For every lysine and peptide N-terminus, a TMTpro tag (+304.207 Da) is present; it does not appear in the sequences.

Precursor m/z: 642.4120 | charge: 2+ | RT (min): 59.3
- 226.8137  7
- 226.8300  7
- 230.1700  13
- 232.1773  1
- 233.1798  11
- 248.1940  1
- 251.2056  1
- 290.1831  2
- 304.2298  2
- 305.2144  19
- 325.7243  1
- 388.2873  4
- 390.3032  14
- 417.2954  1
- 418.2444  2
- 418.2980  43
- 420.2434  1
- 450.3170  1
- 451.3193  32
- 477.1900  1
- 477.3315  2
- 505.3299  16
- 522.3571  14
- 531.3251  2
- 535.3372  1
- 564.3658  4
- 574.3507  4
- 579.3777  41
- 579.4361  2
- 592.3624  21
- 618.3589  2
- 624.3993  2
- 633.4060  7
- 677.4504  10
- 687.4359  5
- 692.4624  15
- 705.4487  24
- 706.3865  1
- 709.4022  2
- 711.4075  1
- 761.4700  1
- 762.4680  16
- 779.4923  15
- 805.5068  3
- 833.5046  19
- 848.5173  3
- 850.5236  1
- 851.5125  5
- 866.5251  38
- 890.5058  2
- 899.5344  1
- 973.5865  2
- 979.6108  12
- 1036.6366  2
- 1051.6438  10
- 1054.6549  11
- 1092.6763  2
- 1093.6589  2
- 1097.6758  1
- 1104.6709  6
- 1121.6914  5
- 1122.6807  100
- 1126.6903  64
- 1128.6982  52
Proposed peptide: LSSLGAK (high)
Monoisotopic mass: 1282.8106 Da; Mass error: -0.9 ppm; Explained intensity: 51%; Bonds covered: 6 of 6; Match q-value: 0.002; From protein: UDP-N-acetylglucosamine 1-carboxyvinyltransferase (murA, Q6MRK7); Residues the ladder does not order: none
Annotation:
- intact tag, 305.2144
- a1, 390.3032
- b1, 418.2980
- y1, 451.3193
- a2, 477.3315
- b2, 505.3299
- y2, 522.3571
- a3, 564.3658
- b3-H2O, 574.3507
- y3, 579.3777
- b3, 592.3624
- precursor-H2O²⁺, 633.4060
- a4, 677.4504
- b4-H2O, 687.4359
- y4, 692.4624
- b4, 705.4487
- b5, 762.4680
- y5, 779.4923
- a6, 805.5068
- b6, 833.5046
- y6-H2O, 848.5173
- y6, 866.5251

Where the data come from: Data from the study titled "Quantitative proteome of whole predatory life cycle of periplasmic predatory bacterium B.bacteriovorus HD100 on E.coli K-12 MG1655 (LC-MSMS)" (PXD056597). Taxon: Bdellovibrio bacteriovorus HD100. Experimental condition: strain: HD100 and K-12 MG1655; material: cell pellet; genotype: wild type; medium: Ca/HEPES buffer. Protease used: trypsin. MS instrument: Orbitrap Fusion Lumos.